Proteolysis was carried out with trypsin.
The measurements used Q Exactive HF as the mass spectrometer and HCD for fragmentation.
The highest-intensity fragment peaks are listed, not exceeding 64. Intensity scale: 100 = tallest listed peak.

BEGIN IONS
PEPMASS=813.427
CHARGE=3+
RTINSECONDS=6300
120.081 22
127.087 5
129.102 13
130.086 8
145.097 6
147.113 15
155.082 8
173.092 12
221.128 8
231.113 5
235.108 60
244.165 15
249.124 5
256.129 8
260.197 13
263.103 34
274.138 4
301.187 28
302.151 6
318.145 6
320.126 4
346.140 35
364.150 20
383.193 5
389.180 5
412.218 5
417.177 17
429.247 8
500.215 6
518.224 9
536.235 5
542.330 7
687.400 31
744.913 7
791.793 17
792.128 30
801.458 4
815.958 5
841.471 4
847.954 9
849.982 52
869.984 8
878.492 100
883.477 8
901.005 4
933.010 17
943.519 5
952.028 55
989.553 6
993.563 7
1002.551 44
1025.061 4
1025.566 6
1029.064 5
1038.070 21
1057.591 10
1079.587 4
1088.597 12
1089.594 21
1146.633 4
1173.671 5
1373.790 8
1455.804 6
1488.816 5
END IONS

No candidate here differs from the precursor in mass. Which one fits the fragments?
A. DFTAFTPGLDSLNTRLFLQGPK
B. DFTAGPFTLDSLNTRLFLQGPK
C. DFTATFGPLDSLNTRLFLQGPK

C
Matched b and y ions stand at 17 for A, 16 for B and 20 for C.

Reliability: 99%
Fragment ions: 120.081: imm(F) | 127.087: int. GP-CO | 129.102: y1-H2O | 130.086: y1-NH3 | 145.097: int. TA-CO | 147.113: y1 | 155.082: int. GP | 173.092: int. TA | 221.128: int. FT-CO | 231.113: int. FT-H2O | 235.108: a2 | 244.165: y2 | 249.124: int. FT | 256.129: int. TAT-H2O | 263.103: b2 | 274.138: int. TAT | 301.187: y3 | 302.151: int. FGP | 346.140: b3-H2O | 364.150: b3 | 383.193: int. GPLD | 412.218: y4-NH3 | 417.177: b4-H2O | 429.247: y4 | 518.224: b5-H2O | 536.235: b5 | 542.330: y5 | 687.400: y12^2+ | 744.913: y13^2+ | 801.458: y14^2+ | 841.471: y15-NH3^2+ | 849.982: y15^2+ | 869.984: y16-NH3^2+ | 878.492: y16^2+ | 943.519: y17-NH3^2+ | 952.028: y17^2+ | 1002.551: y18^2+ | 1029.064: y19-H2O^2+ | 1038.070: y19^2+ | 1079.587: y20-H2O^2+ | 1088.597: y20^2+ | 1173.671: y10 | 1373.790: y12 | 1488.816: y13